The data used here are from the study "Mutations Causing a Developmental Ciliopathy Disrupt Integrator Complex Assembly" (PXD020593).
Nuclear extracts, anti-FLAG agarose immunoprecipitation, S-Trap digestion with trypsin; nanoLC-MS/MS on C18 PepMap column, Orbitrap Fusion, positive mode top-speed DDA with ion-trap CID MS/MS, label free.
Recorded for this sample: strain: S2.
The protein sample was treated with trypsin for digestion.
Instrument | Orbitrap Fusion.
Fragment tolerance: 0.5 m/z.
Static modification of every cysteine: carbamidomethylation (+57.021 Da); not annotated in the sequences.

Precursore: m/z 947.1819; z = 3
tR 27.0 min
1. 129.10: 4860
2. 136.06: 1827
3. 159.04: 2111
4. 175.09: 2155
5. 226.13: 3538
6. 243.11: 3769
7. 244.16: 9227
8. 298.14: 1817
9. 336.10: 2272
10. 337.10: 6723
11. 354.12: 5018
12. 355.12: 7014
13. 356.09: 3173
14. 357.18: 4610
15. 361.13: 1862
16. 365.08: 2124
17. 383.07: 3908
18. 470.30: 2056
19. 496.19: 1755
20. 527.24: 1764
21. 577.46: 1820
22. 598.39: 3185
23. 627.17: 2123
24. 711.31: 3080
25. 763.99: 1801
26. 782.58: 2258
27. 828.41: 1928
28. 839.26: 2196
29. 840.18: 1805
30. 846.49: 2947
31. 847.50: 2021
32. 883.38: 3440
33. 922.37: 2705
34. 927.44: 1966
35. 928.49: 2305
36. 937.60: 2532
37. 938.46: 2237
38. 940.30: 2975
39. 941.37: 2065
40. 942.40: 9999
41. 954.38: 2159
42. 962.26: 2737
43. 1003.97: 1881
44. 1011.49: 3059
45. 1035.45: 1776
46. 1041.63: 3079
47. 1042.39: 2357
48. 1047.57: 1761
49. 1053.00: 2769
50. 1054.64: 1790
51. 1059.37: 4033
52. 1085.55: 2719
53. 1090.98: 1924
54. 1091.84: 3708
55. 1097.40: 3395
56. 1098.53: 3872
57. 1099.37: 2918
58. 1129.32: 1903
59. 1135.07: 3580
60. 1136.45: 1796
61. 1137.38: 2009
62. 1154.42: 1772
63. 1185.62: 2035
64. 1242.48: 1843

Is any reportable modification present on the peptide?
No reportable modification.

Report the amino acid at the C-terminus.
The residue is lysine (K).

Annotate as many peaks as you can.
244.16: y2 +PK
357.18: y3 +I
470.30: y4 +I
598.39: y5 +Q
711.31: y6 +I
782.58: y7 +A
883.38: y8 +T
1011.49: y10 +GA
1098.53: y11 +S
361.13: b3 +MKT
763.99: b15++
129.10: y1-H2O
226.13: y2-H2O
627.17: b6-NH3
839.26: b9-H2O
1154.42: b12-NH3
954.38: y9 or b10-NH3
1185.62: y12 or b25++
1242.48: y13 or b26++
1099.37: y11 13C

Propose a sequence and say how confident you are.
MKTPVSAAANLSIQNAGSSGATAIQIIPK (almost certain)

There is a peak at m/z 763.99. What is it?
m/z 763.99: b15++, the first 15 residues (MKTPVSAAANLSIQN), charge 2+.

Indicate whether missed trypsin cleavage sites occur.
Uncut after K2; total 1.

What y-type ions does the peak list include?
y2, y3, y4, y5, y6, y7, y8, y10 and y11.